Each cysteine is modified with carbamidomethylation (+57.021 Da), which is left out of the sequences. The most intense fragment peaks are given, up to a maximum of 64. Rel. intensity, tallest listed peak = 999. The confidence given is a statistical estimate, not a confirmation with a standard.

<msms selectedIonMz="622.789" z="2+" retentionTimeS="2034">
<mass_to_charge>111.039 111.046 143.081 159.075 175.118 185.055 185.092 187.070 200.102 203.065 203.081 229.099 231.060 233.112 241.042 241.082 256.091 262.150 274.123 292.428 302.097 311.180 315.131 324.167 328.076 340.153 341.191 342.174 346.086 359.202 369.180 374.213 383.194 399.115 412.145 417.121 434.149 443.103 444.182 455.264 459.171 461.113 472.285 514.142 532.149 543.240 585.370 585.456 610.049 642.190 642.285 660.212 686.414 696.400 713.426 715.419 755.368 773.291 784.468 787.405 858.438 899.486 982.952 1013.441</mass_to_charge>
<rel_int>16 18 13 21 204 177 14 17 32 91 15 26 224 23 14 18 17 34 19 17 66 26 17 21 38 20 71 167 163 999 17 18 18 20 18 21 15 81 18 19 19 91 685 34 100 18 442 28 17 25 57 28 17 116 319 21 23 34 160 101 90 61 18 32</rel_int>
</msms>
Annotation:
internal-DA-28	159.075
y1	175.118
internal-PS	185.092
internal-DA	187.070
internal-AQ	200.102
a2	203.065
b2	231.060
y2	262.150
internal-DDA	302.097
internal-DAQ	315.131
b3-18	328.076
y3-18	341.191
y3-17	342.174
b3	346.086
y3	359.202
internal-DDDA	417.121
b4-18	443.103
y4-17	455.264
b4	461.113
y4	472.285
b5-18	514.142
b5	532.149
y5	585.370
b6-18	642.190
b6	660.212
y6-17	696.400
y6	713.426
b7	773.291
y7	784.468
y8	899.486
Call: DDDDAQILPSR [firm]
Chemical formula: C50H81N15O22
Theoretical neutral mass: 1243.5681 Da
Bonds covered: 9 of 10
Protein's organism: Homo sapiens
Neutral mass: 1243.563 Da
Residues the ladder does not order: none

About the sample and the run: Source organism: Homo sapiens. Peptide fragmentation: HCD.